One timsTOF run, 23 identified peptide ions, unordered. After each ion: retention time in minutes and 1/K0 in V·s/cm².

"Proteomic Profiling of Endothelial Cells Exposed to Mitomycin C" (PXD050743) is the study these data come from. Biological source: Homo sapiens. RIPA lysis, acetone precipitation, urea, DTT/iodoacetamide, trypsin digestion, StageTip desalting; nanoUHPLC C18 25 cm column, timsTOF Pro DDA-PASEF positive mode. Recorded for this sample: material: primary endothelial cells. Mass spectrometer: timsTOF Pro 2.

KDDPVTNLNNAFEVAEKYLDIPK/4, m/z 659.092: 60.6 min, 1/K0 0.880
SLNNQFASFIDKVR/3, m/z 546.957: 46.1 min, 1/K0 0.815
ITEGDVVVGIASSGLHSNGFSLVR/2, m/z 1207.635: 53.1 min, 1/K0 1.425
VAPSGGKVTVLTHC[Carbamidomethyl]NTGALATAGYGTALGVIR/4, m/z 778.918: 42.2 min, 1/K0 1.062
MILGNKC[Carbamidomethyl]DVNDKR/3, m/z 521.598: 10.4 min, 1/K0 0.804
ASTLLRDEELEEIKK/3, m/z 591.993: 23.1 min, 1/K0 0.856
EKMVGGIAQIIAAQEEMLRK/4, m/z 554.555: 53.1 min, 1/K0 0.840
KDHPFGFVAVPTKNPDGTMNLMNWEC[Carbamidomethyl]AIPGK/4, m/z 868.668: 53.2 min, 1/K0 1.025
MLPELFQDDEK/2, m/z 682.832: 40.2 min, 1/K0 0.966
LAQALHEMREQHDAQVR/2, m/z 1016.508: 11.5 min, 1/K0 1.201
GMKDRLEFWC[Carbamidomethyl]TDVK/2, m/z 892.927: 33.4 min, 1/K0 1.115
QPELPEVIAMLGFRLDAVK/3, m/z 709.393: 62.5 min, 1/K0 0.964
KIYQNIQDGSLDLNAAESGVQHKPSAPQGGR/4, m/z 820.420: 25.4 min, 1/K0 0.975
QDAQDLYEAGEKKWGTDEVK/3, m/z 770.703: 24.4 min, 1/K0 0.969
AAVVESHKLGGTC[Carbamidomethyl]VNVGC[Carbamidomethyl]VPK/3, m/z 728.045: 20.6 min, 1/K0 0.937
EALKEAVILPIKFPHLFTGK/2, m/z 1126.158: 54.3 min, 1/K0 1.332
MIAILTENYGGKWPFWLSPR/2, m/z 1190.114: 60.7 min, 1/K0 1.309
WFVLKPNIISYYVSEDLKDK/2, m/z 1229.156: 58.3 min, 1/K0 1.306
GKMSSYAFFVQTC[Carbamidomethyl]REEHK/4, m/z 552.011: 23.1 min, 1/K0 0.772
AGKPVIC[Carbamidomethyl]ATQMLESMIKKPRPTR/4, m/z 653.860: 41.7 min, 1/K0 0.884
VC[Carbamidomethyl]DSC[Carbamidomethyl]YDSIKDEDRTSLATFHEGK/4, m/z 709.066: 22.1 min, 1/K0 0.909
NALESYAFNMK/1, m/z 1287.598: 34.0 min, 1/K0 1.542
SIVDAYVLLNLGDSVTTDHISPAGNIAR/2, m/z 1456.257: 60.0 min, 1/K0 1.483